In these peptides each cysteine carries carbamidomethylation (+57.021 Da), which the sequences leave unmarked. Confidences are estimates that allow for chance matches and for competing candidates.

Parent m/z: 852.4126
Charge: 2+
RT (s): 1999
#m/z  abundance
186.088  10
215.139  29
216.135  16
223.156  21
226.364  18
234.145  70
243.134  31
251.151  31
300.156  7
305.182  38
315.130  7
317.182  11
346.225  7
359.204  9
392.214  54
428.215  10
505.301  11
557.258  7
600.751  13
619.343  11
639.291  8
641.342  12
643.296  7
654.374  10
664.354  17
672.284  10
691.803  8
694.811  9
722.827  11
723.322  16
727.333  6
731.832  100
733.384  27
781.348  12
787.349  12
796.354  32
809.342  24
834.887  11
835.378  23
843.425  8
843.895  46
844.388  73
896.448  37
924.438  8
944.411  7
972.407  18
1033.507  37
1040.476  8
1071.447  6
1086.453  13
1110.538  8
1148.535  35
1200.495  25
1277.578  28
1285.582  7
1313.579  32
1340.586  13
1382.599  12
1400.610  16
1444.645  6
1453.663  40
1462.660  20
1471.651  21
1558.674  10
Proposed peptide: HLLDDSVMEPHAPSR [very likely]
Modified residues: none | Calculated monoisotopic mass: 1702.8097 Da | Error: +0.6 ppm | Explained intensity: 13% | Bonds covered: 6 of 14 | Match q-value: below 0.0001 | Organism: Homo sapiens | Order taken from the database: H1-L2, S6-V7, M8-E9, P10-A12, P13-R15
Assigned peaks:
m/z 223.156: a2
m/z 251.151: b2
m/z 346.225: b3-H2O
m/z 359.204: y3
m/z 664.354: y6
m/z 843.895: p-NH3 2+
m/z 924.438: y8
m/z 1040.476: b9
m/z 1110.538: y10
m/z 1340.586: y12

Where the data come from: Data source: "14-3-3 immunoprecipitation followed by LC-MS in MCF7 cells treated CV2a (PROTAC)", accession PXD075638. The sample derives from Homo sapiens. Sample details: strain: MCF7; material: cells; extract: pan-14-3-3 immunoprecipitation. Digestion of the proteins employed trypsin. Setup: Orbitrap Exploris 480, HCD.